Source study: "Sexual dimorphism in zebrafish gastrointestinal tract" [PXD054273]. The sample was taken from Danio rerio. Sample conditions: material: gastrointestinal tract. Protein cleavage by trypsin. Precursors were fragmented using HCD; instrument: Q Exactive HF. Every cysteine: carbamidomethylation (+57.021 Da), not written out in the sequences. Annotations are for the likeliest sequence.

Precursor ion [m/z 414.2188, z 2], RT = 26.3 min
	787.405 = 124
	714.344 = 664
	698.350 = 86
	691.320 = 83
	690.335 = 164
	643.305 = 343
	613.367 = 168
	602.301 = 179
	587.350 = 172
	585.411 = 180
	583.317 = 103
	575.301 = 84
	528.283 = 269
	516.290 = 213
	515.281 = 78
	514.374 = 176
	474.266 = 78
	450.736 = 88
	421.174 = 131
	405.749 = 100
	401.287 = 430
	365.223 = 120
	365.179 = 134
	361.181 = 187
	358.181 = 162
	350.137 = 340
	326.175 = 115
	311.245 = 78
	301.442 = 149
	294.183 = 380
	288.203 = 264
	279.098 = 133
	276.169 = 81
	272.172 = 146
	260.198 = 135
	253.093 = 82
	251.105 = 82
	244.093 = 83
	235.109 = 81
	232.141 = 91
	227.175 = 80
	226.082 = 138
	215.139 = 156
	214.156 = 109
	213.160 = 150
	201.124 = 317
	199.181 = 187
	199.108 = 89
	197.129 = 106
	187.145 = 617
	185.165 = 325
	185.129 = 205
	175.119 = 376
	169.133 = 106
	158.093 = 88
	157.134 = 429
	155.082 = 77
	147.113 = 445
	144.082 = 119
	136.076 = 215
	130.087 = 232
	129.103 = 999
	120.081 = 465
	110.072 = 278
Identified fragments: 147.113 y(1) +K | 294.183 y(2) +F | 365.223 y(3) +A | 528.283 y(4) +Y | 643.305 y(5) +D | 714.344 y(6) +A | 185.129 b(2) +IA | 129.103 y(1)-H2O | 130.087 y(1)-NH3 | 276.169 y(2)-H2O | 157.134 a(2) | 350.137 int. ADY | 421.174 int. ADYA | 120.081 Imm-F | 136.076 Imm-Y
Best hit: IADYAFK - 0.95
Modifications: none; Formula: C40H58N8O11; Calculated mass: 826.4225 Da; Precursor error: +0.7 ppm; Share of listed intensity explained: 41%; Cleavages seen: 6 of 6; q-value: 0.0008; Taxon: Danio rerio